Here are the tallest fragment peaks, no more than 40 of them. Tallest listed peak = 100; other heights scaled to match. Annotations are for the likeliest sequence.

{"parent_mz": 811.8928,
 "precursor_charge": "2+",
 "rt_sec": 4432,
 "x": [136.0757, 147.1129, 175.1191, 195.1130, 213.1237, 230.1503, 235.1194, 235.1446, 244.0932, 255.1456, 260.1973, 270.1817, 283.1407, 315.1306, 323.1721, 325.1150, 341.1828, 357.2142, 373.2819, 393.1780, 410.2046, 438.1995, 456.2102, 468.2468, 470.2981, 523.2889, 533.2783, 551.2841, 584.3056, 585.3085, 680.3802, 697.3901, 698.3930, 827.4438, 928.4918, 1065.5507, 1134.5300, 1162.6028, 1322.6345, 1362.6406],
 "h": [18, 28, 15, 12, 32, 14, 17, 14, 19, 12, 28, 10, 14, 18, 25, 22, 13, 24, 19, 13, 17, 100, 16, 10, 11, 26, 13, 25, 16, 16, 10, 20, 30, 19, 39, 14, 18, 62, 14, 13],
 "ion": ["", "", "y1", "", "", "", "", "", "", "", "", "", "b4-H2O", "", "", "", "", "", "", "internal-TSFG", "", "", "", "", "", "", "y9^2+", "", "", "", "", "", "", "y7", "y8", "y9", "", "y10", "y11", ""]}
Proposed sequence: GGSVC(+57.02)PHTTSFGFIR 0.90
Chemical formula: C71H107N21O21S; Theoretical neutral mass: 1621.7671 Da; Mass error: +2.4 ppm; Intensity explained: 24%; Cleavages seen: 6 of 14; Taxon: Fusobacterium nucleatum; Precursor neutral mass: 1621.771 Da

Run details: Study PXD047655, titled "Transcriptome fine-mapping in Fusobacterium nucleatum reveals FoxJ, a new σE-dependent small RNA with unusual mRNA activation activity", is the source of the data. Origin (species): Fusobacterium nucleatum subsp. nucleatum ATCC 23726. Conditions of this sample: strain: ATCC 23726; material: cells; genome: NZ_CP028109.1. Proteolysis: trypsin. For these measurements the instrument was Orbitrap Fusion and fragmentation was done by HCD.